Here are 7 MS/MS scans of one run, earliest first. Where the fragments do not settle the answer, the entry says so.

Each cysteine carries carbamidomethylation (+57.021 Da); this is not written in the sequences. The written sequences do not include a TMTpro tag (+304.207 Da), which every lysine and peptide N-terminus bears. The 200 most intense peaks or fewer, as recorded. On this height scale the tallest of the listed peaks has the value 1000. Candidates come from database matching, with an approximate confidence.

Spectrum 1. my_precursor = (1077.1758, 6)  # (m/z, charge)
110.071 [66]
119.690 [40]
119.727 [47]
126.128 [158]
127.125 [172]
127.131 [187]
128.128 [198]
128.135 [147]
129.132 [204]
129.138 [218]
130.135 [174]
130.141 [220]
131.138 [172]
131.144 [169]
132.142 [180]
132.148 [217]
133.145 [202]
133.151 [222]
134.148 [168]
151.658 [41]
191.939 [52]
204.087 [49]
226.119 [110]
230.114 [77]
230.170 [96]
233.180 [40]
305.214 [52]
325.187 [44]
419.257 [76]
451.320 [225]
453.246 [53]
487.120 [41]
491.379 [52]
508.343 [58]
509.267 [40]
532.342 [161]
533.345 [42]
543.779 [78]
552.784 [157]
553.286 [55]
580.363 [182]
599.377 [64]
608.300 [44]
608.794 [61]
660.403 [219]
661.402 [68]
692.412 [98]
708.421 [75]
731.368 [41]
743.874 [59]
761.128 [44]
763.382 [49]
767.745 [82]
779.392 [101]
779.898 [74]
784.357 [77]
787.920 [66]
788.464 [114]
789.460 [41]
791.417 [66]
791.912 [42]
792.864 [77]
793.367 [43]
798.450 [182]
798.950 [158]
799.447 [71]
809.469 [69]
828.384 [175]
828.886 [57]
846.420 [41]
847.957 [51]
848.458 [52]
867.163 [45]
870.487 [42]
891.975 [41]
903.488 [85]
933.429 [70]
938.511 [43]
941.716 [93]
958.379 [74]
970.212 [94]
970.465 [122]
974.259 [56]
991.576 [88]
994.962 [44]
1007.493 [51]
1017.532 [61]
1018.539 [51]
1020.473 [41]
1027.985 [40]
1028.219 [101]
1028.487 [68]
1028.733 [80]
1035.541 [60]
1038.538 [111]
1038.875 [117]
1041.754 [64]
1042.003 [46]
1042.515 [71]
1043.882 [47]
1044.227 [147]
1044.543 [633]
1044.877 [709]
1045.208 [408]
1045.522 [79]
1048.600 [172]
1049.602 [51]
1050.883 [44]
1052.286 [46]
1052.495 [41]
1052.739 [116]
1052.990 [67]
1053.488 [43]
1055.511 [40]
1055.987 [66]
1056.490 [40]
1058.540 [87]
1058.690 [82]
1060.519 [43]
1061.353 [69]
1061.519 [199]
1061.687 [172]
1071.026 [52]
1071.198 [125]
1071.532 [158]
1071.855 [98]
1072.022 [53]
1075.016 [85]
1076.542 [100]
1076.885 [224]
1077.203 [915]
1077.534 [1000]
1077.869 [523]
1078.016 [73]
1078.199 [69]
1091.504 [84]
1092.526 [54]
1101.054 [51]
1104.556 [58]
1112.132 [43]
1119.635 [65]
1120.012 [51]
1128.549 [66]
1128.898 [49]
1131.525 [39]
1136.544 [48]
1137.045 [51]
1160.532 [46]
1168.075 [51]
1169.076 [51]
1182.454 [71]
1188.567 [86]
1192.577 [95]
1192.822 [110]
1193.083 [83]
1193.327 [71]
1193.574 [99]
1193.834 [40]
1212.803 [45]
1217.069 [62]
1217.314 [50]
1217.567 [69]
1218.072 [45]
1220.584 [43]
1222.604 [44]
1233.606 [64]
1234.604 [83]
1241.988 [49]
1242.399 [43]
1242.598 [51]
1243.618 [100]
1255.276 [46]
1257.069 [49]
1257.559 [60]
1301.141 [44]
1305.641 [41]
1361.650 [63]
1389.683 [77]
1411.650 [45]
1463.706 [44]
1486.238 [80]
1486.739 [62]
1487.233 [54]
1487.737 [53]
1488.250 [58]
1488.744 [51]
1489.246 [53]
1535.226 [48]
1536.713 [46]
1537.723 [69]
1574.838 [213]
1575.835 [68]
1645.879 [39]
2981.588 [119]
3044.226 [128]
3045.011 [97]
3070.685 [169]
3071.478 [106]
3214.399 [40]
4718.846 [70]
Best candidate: unassigned
Precursor neutral mass: 6457.011 Da

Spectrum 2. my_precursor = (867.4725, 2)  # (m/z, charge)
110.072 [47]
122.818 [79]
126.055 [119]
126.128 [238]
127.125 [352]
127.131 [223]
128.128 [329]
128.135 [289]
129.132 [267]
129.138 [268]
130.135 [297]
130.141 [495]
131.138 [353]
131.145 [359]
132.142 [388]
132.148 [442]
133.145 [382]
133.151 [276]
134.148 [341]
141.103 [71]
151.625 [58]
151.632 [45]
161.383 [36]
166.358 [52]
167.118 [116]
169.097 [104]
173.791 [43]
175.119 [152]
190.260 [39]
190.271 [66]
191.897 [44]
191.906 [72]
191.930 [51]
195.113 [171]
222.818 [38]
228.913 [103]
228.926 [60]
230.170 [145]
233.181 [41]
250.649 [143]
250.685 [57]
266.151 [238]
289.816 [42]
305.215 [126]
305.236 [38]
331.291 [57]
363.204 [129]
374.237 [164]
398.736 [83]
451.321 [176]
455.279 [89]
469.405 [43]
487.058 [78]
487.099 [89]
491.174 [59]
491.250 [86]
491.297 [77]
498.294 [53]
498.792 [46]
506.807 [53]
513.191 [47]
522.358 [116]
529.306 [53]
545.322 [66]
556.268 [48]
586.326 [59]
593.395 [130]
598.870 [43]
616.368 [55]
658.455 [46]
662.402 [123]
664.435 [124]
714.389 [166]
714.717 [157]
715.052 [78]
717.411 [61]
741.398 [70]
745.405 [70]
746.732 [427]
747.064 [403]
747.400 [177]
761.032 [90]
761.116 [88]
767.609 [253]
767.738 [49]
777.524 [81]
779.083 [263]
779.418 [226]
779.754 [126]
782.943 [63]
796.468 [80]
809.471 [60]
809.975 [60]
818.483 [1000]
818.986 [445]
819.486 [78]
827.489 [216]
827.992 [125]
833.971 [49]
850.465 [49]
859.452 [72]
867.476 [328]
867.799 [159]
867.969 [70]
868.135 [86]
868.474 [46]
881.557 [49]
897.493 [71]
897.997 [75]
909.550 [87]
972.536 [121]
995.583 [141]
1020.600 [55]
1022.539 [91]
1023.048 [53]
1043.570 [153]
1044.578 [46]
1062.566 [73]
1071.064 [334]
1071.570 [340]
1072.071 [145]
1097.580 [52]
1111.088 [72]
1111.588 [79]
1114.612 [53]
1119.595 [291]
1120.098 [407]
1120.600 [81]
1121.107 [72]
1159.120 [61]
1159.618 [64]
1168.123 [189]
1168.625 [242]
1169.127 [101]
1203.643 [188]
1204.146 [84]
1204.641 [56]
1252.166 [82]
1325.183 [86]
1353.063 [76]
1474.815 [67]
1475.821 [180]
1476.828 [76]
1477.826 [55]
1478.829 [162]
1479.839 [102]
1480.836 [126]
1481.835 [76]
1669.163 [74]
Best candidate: S[+79.9663]LEENLAAAK (0.99)
Modified residues: phosphorylation on S1 | Calculated monoisotopic mass: 1732.9258 Da | Share of listed intensity explained: 41% | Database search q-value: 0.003 | Precursor neutral mass: 1732.930 Da
Fragment matches: 126.128 [reporter ion], 127.125 [reporter ion], 127.131 [reporter ion], 128.128 [reporter ion], 128.135 [reporter ion], 129.132 [reporter ion], 129.138 [reporter ion], 130.135 [reporter ion], 130.141 [reporter ion], 131.138 [reporter ion], 131.145 [reporter ion], 132.142 [reporter ion], 132.148 [reporter ion], 133.145 [reporter ion], 133.151 [reporter ion], 134.148 [reporter ion], 305.215 [cleaved tag], 451.321 [y1], 522.358 [y2], 593.395 [y3], 616.368 [b3-H3PO4], 664.435 [y4], 745.405 [b4-H3PO4], 777.524 [y5], 818.483 [precursor-H3PO4++], 818.986 [precursor-H3PO4++ 13C], 819.486 [precursor-H3PO4++ 13C2], 859.452 [b5-H3PO4], 867.476 [precursor++], 972.536 [b6-H3PO4], 1020.600 [y7], 1043.570 [b7-H3PO4], 1044.578 [b7-H3PO4 13C], 1114.612 [b8-H3PO4]

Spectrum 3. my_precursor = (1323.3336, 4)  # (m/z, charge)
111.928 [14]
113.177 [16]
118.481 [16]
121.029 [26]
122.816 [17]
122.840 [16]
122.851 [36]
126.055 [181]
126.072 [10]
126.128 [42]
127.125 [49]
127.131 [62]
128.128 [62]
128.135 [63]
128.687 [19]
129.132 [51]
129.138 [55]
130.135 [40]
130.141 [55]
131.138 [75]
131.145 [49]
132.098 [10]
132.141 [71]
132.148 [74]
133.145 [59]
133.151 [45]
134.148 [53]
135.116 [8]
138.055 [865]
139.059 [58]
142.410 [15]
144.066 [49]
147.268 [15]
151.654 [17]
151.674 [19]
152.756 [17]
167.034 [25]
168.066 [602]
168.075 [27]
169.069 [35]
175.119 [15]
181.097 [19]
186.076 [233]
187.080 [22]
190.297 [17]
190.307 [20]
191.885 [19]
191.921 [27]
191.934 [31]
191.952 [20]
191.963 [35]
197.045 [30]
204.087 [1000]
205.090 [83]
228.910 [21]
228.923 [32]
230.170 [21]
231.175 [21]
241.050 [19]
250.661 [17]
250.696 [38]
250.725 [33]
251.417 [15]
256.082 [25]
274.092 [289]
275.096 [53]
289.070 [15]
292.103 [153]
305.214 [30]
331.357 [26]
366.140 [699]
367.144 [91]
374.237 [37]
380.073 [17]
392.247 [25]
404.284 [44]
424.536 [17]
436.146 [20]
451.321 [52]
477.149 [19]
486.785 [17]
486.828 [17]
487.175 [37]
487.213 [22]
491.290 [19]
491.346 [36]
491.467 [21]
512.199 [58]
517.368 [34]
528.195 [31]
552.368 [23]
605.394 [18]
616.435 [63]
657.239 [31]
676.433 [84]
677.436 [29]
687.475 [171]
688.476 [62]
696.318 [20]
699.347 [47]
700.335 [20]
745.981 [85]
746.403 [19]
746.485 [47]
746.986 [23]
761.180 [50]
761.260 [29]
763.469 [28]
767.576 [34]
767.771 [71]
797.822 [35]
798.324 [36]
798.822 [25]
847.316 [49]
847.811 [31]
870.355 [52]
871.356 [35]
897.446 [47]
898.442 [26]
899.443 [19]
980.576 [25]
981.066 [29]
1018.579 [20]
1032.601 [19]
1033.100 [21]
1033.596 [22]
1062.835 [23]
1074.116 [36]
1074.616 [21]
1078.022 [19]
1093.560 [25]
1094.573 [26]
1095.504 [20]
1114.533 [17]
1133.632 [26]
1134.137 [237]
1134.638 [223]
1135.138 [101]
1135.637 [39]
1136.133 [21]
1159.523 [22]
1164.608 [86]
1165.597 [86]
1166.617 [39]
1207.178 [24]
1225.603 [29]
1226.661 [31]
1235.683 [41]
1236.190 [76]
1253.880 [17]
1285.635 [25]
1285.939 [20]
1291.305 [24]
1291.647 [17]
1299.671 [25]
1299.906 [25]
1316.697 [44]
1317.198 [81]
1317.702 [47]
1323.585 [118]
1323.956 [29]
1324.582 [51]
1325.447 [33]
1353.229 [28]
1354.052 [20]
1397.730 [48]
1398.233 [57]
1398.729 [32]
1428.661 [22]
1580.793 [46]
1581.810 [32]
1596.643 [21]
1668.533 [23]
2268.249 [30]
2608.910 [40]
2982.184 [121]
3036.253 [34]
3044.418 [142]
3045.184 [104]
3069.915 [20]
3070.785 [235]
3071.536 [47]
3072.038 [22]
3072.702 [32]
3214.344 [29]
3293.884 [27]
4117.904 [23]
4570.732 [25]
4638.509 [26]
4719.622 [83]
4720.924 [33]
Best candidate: unknown
Precursor neutral mass: 5289.305 Da

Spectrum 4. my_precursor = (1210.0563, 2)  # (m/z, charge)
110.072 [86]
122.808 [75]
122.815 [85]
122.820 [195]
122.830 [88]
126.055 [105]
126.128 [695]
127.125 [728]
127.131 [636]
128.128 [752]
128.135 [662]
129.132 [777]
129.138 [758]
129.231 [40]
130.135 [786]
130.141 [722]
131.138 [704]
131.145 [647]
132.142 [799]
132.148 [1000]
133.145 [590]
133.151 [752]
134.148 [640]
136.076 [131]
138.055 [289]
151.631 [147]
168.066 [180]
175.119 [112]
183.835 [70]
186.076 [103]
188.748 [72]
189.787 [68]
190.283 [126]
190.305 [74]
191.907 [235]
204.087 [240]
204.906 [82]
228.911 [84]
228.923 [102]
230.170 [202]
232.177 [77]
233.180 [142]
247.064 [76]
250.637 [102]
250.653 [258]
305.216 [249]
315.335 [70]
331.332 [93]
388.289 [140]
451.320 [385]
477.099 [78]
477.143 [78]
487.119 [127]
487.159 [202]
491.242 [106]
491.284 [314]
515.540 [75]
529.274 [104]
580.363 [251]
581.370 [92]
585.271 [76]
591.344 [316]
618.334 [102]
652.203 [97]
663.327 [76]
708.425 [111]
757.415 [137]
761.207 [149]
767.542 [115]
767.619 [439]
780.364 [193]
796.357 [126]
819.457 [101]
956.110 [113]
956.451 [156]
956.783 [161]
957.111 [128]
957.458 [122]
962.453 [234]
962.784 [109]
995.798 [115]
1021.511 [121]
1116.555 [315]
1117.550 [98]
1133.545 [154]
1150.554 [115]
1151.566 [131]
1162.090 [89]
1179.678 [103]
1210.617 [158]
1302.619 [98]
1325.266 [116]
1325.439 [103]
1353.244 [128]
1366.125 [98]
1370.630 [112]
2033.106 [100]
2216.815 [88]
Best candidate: no confident match
Precursor neutral mass: 2418.098 Da

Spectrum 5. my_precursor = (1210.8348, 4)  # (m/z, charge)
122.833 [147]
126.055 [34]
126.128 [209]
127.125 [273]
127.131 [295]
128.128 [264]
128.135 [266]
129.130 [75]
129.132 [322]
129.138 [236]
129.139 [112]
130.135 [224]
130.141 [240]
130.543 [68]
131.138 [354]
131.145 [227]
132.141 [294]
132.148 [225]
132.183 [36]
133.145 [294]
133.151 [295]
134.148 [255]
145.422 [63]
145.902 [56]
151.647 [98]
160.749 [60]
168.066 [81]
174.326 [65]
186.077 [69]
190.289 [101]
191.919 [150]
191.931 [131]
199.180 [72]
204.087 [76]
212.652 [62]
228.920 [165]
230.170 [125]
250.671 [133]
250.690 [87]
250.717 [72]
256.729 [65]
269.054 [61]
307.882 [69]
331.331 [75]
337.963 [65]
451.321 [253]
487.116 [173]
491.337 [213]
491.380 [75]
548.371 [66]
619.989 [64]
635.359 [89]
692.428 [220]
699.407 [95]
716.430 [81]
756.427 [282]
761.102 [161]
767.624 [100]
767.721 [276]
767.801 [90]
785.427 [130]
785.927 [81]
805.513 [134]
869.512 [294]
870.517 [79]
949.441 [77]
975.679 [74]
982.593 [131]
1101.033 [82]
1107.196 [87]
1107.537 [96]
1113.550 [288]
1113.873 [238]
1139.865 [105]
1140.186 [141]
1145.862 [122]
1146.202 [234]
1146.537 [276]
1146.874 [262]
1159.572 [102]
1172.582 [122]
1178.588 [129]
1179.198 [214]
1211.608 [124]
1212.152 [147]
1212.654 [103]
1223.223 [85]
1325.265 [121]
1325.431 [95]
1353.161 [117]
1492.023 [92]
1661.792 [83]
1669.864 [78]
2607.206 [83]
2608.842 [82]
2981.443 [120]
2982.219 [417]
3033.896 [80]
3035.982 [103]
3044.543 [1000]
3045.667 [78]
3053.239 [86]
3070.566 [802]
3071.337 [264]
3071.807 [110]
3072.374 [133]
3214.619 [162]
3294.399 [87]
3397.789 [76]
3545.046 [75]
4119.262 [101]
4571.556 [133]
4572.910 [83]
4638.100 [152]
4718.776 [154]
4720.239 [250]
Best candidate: no peptide assigned
Precursor neutral mass: 4839.310 Da

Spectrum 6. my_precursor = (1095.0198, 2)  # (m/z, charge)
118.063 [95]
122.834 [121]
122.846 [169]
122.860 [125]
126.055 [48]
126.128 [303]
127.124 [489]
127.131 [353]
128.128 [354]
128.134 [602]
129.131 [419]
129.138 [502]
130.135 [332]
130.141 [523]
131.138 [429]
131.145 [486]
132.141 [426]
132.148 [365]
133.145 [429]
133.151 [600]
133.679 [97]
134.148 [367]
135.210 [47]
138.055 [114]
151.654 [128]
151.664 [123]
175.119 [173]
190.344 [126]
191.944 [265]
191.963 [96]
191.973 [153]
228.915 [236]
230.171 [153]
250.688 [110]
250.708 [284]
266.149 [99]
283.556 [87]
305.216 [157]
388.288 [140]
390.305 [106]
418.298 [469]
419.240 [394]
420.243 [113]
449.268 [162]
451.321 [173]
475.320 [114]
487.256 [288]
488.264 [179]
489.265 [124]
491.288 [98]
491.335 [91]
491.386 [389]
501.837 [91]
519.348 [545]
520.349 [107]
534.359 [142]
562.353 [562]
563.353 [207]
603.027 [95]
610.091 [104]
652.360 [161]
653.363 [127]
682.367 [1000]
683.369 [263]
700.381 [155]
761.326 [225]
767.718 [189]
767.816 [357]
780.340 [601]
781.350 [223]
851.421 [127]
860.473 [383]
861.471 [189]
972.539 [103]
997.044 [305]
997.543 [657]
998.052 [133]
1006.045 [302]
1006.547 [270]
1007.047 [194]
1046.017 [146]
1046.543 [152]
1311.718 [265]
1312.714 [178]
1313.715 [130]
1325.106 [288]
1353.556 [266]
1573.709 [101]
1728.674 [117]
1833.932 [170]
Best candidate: LTPEDS[+79.9663]PALTPPS[+79.9663]PFR (0.50) or LTPEDSPALT[+79.9663]PPS[+79.9663]PFR (0.20)
Positional isomers that this scan does not fully resolve.
Precursor neutral mass: 2188.025 Da
Fragment matches for the leading candidate: 126.128 [reporter ion], 127.124 [reporter ion], 127.131 [reporter ion], 128.128 [reporter ion], 128.134 [reporter ion], 129.131 [reporter ion], 129.138 [reporter ion], 130.135 [reporter ion], 130.141 [reporter ion], 131.138 [reporter ion], 131.145 [reporter ion], 132.141 [reporter ion], 132.148 [reporter ion], 133.145 [reporter ion], 133.151 [reporter ion], 134.148 [reporter ion], 175.119 [y1], 305.216 [cleaved tag], 390.305 [a1], 418.298 [b1], 419.240 [y3], 420.243 [y3 13C], 519.348 [b2], 520.349 [b2 13C], 682.367 [y6-H3PO4], 683.369 [y6-H3PO4 13C], 780.340 [y6], 781.350 [y6 13C], 860.473 [b5], 861.471 [b5 13C], 1046.017 [precursor-H3PO4++], 1311.718 [b10-H3PO4], 1312.714 [b10-H3PO4 13C], 1313.715 [b10-H3PO4 13C2]

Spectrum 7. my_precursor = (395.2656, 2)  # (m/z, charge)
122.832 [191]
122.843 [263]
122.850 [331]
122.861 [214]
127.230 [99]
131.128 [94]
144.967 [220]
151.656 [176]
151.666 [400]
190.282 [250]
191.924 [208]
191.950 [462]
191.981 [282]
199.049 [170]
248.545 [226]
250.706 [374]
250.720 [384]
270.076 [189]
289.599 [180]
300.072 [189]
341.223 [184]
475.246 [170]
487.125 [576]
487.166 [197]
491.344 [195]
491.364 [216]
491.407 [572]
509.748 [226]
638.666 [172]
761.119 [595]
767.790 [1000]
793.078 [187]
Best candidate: none found
Precursor neutral mass: 788.517 Da

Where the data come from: The sample analysed here came from Mus musculus. Sample conditions: material: whole brain; time: postnatal day 21; extract: phosphopeptide immunoaffinity enrichment. Proteolysis was carried out with trypsin. Precursors were fragmented using HCD; instrument: Orbitrap Fusion.